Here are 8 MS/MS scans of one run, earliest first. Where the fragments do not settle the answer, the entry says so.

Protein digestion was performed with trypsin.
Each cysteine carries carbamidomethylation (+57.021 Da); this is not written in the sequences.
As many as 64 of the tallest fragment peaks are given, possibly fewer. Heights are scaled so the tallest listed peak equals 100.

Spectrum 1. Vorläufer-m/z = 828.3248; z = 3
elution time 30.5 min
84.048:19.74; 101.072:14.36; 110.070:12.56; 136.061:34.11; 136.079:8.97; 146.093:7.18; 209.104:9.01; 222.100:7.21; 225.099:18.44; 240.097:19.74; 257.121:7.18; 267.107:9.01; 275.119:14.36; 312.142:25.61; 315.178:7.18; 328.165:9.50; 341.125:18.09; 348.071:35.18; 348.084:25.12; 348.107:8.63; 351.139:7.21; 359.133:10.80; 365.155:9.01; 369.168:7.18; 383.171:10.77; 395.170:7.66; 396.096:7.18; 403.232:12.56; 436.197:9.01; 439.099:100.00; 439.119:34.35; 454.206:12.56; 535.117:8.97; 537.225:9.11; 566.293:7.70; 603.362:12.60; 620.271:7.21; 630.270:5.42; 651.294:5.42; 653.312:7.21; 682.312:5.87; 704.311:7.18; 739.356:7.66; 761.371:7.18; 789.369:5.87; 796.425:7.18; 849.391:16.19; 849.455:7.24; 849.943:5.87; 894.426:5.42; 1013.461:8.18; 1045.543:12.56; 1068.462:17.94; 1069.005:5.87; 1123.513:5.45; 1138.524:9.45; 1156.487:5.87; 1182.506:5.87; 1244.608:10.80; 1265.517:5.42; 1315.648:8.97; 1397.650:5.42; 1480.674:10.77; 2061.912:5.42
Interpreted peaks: no ion series assigned
Assignment: not identified
Neutral mass: 2481.953 Da

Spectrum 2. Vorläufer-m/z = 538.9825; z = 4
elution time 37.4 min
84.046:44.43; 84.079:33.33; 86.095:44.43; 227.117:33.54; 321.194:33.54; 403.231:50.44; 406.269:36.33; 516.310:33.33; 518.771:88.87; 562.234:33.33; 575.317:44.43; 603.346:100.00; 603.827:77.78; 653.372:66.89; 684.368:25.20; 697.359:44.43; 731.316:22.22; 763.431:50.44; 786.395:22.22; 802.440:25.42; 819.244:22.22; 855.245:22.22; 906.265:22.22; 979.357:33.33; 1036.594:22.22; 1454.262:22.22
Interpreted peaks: no ion series assigned
Assignment: unknown
Neutral mass: 2151.901 Da

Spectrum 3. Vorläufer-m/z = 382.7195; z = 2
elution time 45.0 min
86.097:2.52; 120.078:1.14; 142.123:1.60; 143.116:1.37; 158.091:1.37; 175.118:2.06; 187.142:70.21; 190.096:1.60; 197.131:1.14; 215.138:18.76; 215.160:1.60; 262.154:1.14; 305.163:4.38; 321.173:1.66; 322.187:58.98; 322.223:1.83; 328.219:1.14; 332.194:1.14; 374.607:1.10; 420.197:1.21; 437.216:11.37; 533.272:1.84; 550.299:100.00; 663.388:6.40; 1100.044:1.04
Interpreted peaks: no ion series assigned
Assignment: unassigned
Neutral mass: 763.424 Da

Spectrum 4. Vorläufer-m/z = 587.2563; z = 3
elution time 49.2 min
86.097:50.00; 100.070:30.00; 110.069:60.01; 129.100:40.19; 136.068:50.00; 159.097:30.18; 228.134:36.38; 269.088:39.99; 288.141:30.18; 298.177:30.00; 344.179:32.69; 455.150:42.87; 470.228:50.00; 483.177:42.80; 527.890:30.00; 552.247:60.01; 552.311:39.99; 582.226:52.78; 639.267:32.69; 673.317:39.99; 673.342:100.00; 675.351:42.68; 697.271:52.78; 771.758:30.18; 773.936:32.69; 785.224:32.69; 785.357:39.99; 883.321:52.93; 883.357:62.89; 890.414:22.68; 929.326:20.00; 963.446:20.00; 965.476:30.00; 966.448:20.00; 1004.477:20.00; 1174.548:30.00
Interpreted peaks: no ion series assigned
Assignment: not identified
Neutral mass: 1758.747 Da

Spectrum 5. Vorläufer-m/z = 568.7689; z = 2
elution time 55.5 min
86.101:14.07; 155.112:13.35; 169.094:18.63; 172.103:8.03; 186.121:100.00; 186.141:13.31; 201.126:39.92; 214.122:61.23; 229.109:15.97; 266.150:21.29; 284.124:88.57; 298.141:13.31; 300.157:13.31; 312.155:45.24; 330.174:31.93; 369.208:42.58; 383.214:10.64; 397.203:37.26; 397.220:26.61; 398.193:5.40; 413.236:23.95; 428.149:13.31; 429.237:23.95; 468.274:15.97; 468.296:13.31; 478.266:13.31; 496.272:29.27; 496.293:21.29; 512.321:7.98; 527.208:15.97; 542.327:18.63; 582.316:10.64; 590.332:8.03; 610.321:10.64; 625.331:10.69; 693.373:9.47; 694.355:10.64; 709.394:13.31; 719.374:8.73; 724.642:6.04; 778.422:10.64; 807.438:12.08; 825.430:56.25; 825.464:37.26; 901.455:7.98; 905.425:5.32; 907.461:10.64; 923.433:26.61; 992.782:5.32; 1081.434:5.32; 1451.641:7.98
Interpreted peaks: no ion series assigned
Assignment: not identified
Neutral mass: 1135.523 Da

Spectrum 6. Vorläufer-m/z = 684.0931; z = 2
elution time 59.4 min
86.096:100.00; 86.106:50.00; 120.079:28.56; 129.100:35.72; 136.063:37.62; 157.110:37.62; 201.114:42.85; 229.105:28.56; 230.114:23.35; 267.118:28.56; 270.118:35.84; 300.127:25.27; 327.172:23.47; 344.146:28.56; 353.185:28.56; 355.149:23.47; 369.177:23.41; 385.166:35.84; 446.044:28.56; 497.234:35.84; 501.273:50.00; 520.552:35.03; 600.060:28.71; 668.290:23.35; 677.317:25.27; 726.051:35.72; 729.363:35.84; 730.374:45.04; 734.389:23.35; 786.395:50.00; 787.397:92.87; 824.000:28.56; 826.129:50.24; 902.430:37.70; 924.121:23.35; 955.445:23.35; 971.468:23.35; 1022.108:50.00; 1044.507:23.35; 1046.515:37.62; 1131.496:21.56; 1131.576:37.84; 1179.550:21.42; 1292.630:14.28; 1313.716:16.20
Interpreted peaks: no ion series assigned
Assignment: no reliable match
Neutral mass: 1366.172 Da

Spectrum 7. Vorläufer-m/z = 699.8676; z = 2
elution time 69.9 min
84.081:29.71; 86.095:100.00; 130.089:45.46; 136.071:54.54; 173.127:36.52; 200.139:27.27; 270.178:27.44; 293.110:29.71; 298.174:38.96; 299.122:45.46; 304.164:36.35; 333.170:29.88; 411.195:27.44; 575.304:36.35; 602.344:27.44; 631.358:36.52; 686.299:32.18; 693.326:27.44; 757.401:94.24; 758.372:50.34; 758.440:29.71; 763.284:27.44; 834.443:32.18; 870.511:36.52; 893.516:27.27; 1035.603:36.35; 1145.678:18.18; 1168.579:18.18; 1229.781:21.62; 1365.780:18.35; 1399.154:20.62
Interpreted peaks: no ion series assigned
Assignment: no reliable match
Neutral mass: 1397.721 Da

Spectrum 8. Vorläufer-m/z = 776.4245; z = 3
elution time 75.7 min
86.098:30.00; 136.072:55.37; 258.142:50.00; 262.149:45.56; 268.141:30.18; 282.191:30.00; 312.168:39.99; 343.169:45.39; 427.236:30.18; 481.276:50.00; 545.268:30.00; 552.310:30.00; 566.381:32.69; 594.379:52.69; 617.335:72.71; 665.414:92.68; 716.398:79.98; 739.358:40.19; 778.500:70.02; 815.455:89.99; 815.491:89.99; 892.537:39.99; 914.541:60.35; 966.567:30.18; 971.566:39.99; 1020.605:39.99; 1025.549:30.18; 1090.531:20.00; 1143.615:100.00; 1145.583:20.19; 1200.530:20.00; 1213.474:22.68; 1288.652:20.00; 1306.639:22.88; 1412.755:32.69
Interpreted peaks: no ion series assigned
Assignment: not identified
Neutral mass: 2326.252 Da